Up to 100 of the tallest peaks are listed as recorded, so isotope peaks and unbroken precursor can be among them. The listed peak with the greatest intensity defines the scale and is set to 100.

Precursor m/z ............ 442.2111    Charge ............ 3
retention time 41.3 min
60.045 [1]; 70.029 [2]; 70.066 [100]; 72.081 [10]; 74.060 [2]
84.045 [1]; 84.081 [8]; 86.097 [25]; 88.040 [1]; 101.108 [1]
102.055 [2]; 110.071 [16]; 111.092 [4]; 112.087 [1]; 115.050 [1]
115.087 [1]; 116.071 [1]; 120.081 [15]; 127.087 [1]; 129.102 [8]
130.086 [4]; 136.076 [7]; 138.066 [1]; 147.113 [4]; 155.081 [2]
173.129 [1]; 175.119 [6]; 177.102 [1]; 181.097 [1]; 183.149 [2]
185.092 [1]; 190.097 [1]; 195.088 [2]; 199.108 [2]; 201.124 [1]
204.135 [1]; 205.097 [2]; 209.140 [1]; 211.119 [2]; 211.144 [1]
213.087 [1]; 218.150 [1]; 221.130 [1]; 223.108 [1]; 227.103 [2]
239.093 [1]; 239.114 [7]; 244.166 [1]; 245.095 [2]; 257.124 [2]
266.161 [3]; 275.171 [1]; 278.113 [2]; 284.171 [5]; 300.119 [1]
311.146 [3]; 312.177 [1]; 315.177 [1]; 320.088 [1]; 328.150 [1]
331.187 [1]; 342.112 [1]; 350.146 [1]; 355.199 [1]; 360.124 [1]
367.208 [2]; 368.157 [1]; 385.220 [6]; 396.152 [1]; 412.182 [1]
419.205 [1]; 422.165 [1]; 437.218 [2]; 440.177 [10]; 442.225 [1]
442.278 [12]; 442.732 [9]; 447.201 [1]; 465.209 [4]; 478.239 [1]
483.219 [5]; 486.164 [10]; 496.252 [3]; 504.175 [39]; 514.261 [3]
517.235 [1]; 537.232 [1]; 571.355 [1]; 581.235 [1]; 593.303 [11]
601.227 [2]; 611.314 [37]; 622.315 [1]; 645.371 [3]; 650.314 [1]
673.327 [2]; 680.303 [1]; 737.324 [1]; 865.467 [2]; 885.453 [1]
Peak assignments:
* 147.11 = y1
* 74.06 = y1^2
* 284.17 = y2
* 385.22 = y3
* 514.26 = y4
* 611.31 = y5
* 245.10 = b2
* 360.12 = b3
* 504.18 = b5
* 601.23 = b6
* 129.10 = y1-18
* 130.09 = y1-17
* 266.16 = y2-18
* 367.21 = y3-18
* 496.25 = y4-18
* 593.30 = y5-18
* 181.10 = b2-64
* 342.11 = b3-18
* 440.18 = b5-64
* 486.16 = b5-18
* 537.23 = b6-64
* 650.31 = b7-64
* 127.09 = internal GP-28
* 155.08 = internal GP
* 183.15 = internal PL-28
* 185.09 = internal PD-28
* 199.11 = internal PE-28
* 211.12 = internal TH-28
* 211.14 = internal PL
* 213.09 = internal PD
* 227.10 = internal PE
* 239.11 = internal TH
* 300.12 = internal PDS
* 328.15 = internal PET
* 350.15 = internal ETH-18
* 355.20 = internal SGPL
* 368.16 = internal ETH
* 465.21 = internal PETH
* 60.05 = imm. S
* 70.07 = imm. P
* 84.05 = imm. E-18
* 84.08 = imm. K-17
* 86.10 = imm. L/I
* 88.04 = imm. D
* 101.11 = imm. K
* 102.06 = imm. E
* 110.07 = imm. H
Assignment: M(ox)PDSGPLPETHK 99%
Error: -1.1 ppm
Backbone bonds with an ion: 9 of 11
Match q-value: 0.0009
From protein: Neurosecretory protein VGF (VGF, O15240)
Residues: 235-246
Protein's organism: Homo sapiens

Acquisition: Sample: Homo sapiens. Recorded for this sample: strain: SH-SY5Y; material: cell lysate tryptic digest (pooled, untreated cells); treatment: tyrosinase conversion; dose: tyrosinase:peptide 2:1. Proteins were digested with trypsin. The spectra were recorded on Q Exactive.